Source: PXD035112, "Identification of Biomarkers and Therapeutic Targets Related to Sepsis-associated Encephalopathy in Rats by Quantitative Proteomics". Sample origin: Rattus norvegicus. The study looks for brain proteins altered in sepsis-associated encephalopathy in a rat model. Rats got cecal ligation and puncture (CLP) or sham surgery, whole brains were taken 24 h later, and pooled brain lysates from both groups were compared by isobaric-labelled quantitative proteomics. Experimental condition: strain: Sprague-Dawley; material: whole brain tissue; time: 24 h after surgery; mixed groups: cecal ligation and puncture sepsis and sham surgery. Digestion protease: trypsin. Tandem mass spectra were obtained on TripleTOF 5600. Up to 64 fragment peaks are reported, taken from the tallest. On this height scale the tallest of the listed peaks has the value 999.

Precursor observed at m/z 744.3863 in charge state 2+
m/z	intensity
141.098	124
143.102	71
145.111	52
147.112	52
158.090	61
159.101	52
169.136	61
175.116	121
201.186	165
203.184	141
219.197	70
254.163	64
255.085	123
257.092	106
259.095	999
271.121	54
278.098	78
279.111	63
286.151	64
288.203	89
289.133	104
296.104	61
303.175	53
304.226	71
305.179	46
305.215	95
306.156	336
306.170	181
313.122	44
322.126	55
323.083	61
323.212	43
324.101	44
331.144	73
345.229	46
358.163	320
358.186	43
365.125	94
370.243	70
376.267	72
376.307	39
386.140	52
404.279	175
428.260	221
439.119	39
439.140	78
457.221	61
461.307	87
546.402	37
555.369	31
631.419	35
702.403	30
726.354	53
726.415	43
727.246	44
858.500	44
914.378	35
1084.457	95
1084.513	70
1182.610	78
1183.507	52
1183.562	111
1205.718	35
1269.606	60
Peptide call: (itraq8)-VGLGIC(cam)YDMR
Probability correct: 0.99
Lower-ranked matches: n/a
Mods: an iTRAQ 8-plex tag on the N-terminus and carbamidomethylation on C6 | Chemical formula: C57[13C]7H106N17[15N]O18S2 | Calculated monoisotopic mass: 1486.7579 Da | Precursor error: +0.1 ppm | Explained intensity: 18% | Bond coverage: 6 of 9 | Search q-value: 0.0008 | Source protein: Omega-amidase NIT2 (Nit2, Q497B0) | Location: 148-157 | Observed mass: 1486.758 Da | Residues the ladder does not order: I5-D8
Matched peaks:
m/z 158.090: y1-NH3
m/z 175.116: y1
m/z 289.133: y2-NH3
m/z 306.156: y2
m/z 404.279: b1
m/z 461.307: b2
m/z 546.402: a3
m/z 631.419: b4
m/z 727.246: y5-NH3
m/z 914.378: y7
m/z 1182.610: b8